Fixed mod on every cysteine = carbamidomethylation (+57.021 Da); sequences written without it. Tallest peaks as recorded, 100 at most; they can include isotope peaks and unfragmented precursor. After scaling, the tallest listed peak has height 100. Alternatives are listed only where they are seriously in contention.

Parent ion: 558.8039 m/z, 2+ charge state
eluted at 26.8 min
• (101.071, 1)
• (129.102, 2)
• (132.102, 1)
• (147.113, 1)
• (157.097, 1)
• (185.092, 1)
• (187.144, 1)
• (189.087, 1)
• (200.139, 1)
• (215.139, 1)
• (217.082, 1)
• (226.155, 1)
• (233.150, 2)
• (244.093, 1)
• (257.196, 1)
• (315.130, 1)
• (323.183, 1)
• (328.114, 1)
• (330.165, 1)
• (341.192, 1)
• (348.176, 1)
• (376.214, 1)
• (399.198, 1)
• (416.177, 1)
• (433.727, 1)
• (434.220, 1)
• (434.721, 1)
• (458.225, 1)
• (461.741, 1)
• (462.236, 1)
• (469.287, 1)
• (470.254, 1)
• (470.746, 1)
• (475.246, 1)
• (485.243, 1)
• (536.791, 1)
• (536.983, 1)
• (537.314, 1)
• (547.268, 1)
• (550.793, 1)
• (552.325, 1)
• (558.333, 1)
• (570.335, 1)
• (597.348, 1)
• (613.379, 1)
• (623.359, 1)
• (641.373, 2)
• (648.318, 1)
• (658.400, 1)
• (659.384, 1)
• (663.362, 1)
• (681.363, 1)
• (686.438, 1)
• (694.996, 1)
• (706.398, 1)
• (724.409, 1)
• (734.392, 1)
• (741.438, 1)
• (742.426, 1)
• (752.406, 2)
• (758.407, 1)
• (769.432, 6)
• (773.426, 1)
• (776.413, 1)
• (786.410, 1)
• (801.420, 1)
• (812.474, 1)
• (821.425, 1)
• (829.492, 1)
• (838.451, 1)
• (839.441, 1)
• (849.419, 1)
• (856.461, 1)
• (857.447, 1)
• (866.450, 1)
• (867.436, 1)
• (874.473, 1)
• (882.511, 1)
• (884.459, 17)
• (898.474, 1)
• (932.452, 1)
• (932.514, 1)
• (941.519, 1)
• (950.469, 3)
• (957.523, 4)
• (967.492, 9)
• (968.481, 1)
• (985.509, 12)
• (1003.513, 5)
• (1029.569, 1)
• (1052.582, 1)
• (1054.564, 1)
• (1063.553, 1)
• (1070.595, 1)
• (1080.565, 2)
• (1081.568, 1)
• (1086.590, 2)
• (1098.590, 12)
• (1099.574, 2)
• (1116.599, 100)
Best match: SPRKTAQDTL (strong, 90%)
Mods: none | Molecular formula: C46H81N15O17 | Calculated monoisotopic mass: 1115.5935 Da | Precursor error: -0.2 ppm | Intensity explained: 75% | Cleavages seen: 9 of 9 | Precursor neutral mass: 1115.593 Da
Labelled peaks: 101.07 = imm(Q), 132.10 = y1, 157.10 = a2, 185.09 = b2, 215.14 = y2-H2O, 233.15 = y2, 315.13 = AQD internal, 323.18 = b3-H2O, 330.17 = y3-H2O, 341.19 = b3, 348.18 = y3, 376.21 = b7-H2O++, 416.18 = TAQD internal, 433.73 = b8-H2O++, 434.22 = b8-NH3++, 434.72 = b8-NH3++ M+1, 458.23 = y4-H2O, 469.29 = b4, 547.27 = y5, 552.33 = b5-H2O, 570.34 = b5, 613.38 = a6, 623.36 = b6-H2O, 641.37 = b6, 648.32 = y6, 741.44 = a7, 752.41 = b7-NH3, 758.41 = y7-H2O, 769.43 = b7, 776.41 = y7, 856.46 = a8, 866.45 = b8-H2O, 867.44 = b8-NH3, 884.46 = b8, 932.51 = y8, 967.49 = b9-H2O, 968.48 = b9-NH3, 985.51 = b9, 1029.57 = y9, 1116.60 = prec

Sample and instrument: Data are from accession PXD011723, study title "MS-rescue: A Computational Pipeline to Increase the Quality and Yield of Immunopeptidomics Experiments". The sample derives from Homo sapiens. Sample conditions: strain: Jurkat; material: cells; health: T-cell acute lymphoblastic leukemia; treatment: lysis with Triton X-100; dose: 0.113% (w/v); detergent concentration: high relative to critical micelle concentration; extract: HLA class I immunoprecipitation (W6/32); fraction: pooled odd fractions. Was there a digestion step? No, the peptides were measured without protease treatment. For these measurements the instrument was Orbitrap Fusion Lumos.